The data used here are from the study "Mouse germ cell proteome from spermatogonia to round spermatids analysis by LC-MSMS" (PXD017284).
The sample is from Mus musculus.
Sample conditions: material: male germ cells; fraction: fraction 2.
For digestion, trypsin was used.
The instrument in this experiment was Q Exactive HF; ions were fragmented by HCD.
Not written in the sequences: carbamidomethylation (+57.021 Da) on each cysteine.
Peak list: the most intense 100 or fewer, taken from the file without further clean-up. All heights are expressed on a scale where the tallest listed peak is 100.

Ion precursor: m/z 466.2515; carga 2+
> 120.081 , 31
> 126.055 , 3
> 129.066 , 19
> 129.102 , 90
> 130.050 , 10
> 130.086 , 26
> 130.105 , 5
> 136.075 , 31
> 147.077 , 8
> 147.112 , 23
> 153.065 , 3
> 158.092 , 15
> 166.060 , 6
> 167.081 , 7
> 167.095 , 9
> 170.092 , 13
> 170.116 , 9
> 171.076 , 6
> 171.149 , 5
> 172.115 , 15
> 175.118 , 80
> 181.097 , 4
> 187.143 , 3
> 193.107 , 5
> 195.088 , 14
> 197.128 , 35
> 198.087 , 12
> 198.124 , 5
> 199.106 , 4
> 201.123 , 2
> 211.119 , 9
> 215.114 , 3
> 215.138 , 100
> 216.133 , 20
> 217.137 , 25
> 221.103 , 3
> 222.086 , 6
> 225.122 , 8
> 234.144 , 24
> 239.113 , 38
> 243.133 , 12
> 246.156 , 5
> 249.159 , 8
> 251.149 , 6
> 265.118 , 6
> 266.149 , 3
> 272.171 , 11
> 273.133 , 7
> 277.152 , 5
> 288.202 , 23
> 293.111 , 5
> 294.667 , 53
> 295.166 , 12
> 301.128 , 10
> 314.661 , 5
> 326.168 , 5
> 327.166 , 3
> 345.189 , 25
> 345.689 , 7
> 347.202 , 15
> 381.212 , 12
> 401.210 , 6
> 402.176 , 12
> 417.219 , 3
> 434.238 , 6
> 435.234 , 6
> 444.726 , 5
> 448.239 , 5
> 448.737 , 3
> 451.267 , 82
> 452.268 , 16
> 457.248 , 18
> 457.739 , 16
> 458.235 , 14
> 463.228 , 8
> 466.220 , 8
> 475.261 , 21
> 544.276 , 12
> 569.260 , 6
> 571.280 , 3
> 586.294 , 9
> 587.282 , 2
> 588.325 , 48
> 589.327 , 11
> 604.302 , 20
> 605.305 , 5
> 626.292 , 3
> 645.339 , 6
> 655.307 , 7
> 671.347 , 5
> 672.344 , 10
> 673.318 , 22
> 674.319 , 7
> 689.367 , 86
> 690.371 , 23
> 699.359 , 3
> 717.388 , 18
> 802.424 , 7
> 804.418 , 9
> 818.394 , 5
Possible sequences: {"EITHYIR": 0.99}
Modifications: none; Elemental formula: C42H66N12O12; Precursor error: -4.1 ppm; Intensity explained: 52%; Cleavages seen: 5 of 6; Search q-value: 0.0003; Order not fixed by the main ion series: E1-I2
Fragment ions:
175.118: y1+ +R
288.202: y2+ +I
451.267: y3+ +Y
588.325: y4+ +H
294.667: y4++
689.367: y5+ +T
345.189: y5++
243.133: b2+ +EI
158.092: y1-NH3+
434.238: y3-NH3+
672.344: y5-NH3+
225.122: b2-H2O+
326.168: b3-H2O+
463.228: b4-H2O+
626.292: b5-H2O+
215.138: a2+
457.248: precursor-H2O++
457.739: precursor-NH3++
211.119: int TH-CO
221.103: int TH-H2O
239.113: int TH
249.159: int YI-CO
273.133: int HY-CO
277.152: int YI
301.128: int HY
402.176: int THY
136.075: immonium Y
295.166: y4++ M+1
345.689: y5++ M+1
452.268: y3+ M+1
589.327: y4+ M+1
690.371: y5+ M+1